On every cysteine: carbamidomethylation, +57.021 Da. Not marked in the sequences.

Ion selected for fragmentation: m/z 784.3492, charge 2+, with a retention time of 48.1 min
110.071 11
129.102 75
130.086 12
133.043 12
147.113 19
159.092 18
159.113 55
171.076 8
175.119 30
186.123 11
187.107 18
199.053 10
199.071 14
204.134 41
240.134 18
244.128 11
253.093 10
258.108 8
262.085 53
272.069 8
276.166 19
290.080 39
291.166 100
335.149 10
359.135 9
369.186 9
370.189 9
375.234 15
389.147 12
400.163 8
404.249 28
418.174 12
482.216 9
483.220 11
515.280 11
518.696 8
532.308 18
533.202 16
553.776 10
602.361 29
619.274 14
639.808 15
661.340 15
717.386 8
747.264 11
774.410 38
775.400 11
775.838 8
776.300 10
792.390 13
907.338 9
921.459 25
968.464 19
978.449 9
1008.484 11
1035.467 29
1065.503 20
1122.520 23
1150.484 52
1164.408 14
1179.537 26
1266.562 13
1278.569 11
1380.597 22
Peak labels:
147.113,y1 +K
204.134,y2 +G
291.166,y3 +S
404.249,y4 +I
532.308,y5 +Q
792.390,y7 +ME
639.808,y11++
290.080,b2 +CE
418.174,b3 +K
533.202,b4 +N(+0.98)
776.300,b6 +GW
907.338,b7 +M
518.696,b8++ +E
129.102,y1-H2O
130.086,y1-NH3
186.123,y2-H2O
187.107,y2-NH3
515.280,y5-NH3
272.069,b2-H2O
400.163,b3-H2O
133.043,a1
262.085,a2
775.838,p-NH3++
359.135,int. N(+0.98)GW
389.147,int. MEQ
159.092,W immonium
Plausible peptides:
1. CEKN(+0.98)GWMEQISGK (confidence 99%)
Modifications: deamidation on N4
Elemental formula: C65H102N18O23S2
Monoisotopic mass: 1566.6807 Da
Mass error: +2.0 ppm
Explained intensity: 47%
Protein match: Heterochromatin protein 1-binding protein 3 (HP1BP3, Q5SSJ5)
Organism: Homo sapiens
Order taken from the database: C1-E2, G5-W6

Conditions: Source species: Homo sapiens. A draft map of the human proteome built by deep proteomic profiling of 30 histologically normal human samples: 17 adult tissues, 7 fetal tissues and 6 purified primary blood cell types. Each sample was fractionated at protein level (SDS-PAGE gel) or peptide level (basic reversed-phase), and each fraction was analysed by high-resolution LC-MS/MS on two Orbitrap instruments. Sample details: clinical group: histologically normal; time: adult; material: ovary; extract: basic reversed-phase peptide fractionation; method: basic reversed-phase fractionation, LTQ Orbitrap Elite; fraction: 05. Peptides were generated by digestion with trypsin. These are HCD spectra.